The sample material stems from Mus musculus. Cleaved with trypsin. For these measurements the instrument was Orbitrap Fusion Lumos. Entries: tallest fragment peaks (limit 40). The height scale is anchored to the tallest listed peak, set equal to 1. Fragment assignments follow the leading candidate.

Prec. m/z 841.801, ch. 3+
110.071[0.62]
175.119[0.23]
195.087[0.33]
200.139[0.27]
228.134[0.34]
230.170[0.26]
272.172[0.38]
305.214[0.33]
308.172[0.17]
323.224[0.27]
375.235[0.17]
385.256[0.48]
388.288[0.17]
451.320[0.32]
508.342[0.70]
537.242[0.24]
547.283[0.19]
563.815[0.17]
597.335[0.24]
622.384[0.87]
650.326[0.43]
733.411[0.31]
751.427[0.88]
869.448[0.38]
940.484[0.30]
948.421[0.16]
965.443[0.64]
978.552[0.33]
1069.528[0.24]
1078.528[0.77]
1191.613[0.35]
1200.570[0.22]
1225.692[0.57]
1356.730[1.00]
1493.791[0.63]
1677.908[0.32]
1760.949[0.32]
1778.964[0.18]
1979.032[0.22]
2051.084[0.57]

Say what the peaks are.
751.427	y4
622.384	y3
1078.528	b10
508.342	y2
965.443	b9
110.071	immonium H
650.326	b6
1191.613	b11
228.134	NI internal
305.214	intact tag
195.087	b2
978.552	y6
451.320	y1
733.411	y4-H2O
200.139	NI-CO internal
537.242	b5
308.172	b3
948.421	b9-NH3

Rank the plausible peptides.
- GHLDNISNNLLIGAINIENGK[TMTpro] - high, 99%

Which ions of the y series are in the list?
y1, y2, y3, y4 and y6.